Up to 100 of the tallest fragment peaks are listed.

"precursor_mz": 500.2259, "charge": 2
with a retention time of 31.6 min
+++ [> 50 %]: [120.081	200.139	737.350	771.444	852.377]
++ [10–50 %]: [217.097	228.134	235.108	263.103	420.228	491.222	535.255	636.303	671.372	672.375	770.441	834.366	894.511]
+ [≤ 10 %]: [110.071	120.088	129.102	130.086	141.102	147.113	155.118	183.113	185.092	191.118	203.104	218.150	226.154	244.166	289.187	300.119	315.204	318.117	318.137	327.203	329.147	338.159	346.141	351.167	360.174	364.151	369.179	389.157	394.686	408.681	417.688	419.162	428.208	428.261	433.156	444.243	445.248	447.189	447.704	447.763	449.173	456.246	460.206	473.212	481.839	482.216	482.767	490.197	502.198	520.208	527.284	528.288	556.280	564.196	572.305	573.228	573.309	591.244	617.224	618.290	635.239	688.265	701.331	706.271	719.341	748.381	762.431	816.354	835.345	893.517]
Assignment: FDTTDMAAK
Chance of being right: 99%
Modified residues: none
Chemical formula: C42H66N10O16S
Calculated mass: 998.4379 Da
Error: -0.6 ppm
Share of listed intensity explained: 66%
Bond coverage: 8 of 8
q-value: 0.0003
Observed mass: 998.437 Da
Residues the ladder does not order: none
Interpreted peaks:
- immonium F, 120.081
- y7, 737.350
- y8, 852.377
- y2-H2O, 200.139
- b2, 263.103
- a2, 235.108
- y6, 636.303
- y8-H2O, 834.366
- y5, 535.255
- precursor-H2O^2, 491.222
- y4, 420.228
- y3, 289.187
- y2, 218.150
- y8-H2O^2, 417.688
- y1, 147.113
- y1-H2O, 129.102
- y7-H2O^2, 360.174
- b3, 364.151
- y7-H2O, 719.341
- y1-NH3, 130.086
- y7^2, 369.179
- internal-DTTD, 433.156
- internal-TDMA, 419.162
- internal-TT-H2O, 185.092
- y6-H2O, 618.290
- b4-H2O, 447.189
- internal-TTDM, 449.173
- b3-H2O, 346.141
- internal-TT, 203.104

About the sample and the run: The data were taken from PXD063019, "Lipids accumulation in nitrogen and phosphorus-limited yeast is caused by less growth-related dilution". Species listed for the study: Yarrowia lipolytica and Rhodotorula toruloides. Experimental condition: strain: IFO0880; material: cells; method: label-free data-dependent acquisition, Orbitrap Fusion Lumos. Cleaved with trypsin. MS2 fragmentation method: HCD.